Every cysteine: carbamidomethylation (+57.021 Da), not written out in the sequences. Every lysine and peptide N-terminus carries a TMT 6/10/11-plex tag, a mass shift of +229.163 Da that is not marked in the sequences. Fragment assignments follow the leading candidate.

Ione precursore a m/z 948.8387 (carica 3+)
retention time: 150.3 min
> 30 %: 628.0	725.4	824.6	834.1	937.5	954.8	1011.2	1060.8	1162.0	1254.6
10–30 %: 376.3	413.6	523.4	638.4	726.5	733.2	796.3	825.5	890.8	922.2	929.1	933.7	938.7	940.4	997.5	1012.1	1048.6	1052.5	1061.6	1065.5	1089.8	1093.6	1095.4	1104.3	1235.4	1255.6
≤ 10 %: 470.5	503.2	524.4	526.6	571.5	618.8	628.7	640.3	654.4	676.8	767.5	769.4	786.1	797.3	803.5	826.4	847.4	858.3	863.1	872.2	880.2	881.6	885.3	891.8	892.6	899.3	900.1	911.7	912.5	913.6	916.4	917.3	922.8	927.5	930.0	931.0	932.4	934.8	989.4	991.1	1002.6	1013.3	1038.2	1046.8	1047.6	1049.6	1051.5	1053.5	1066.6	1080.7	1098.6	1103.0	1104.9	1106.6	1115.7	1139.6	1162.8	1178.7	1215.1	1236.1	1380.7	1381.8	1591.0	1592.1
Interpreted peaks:
- y1, 376.3
- b7^2+, 470.5
- b3, 503.2
- y2, 523.4
- y2 iso1, 524.4
- b10^2+, 628.0
- y3, 638.4
- b4, 640.3
- y4, 725.4
- y4 iso1, 726.5
- b12^2+, 733.2
- b5, 769.4
- y12^2+, 796.3
- y5, 824.6
- y5 iso1, 825.5
- b14^2+, 834.1
- b15-H2O^2+, 881.6
- b15^2+, 890.8
- y6, 937.5
- b16^2+, 954.8
- b17^2+, 1011.2
- y7-NH3, 1048.6
- y7-NH3 iso1, 1049.6
- b18-H2O^2+, 1051.5
- b18^2+, 1060.8
- y7, 1065.5
- y7 iso1, 1066.6
- y18^2+, 1103.0
- b19^2+, 1104.3
- b9, 1139.6
- b20^2+, 1162.0
- y8, 1178.7
- b21^2+, 1235.4
- b10, 1254.6
- b10 iso1, 1255.6
- y10, 1380.7
- y12, 1591.0
Peptide call: ASDHEGLLSDPLSDLQLVSDFK
How sure: 0.99
Competing matches: none
Formula: C120[13C]8H204N28[15N]2O42
Precursor mass error: -0.6 ppm
Explained intensity: 62%
Protein: Rab11 family-interacting protein 1 (RAB11FIP1, Q6WKZ4)
Position in protein: 927-948
Organism: Homo sapiens
Precursor neutral mass: 2843.494 Da

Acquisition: Origin (species): Homo sapiens. Sample conditions: fraction: 2. The protease used was trypsin. How were the spectra acquired? On Orbitrap Fusion Lumos, using CID. Expect fragment mass errors of up to 0.5 m/z.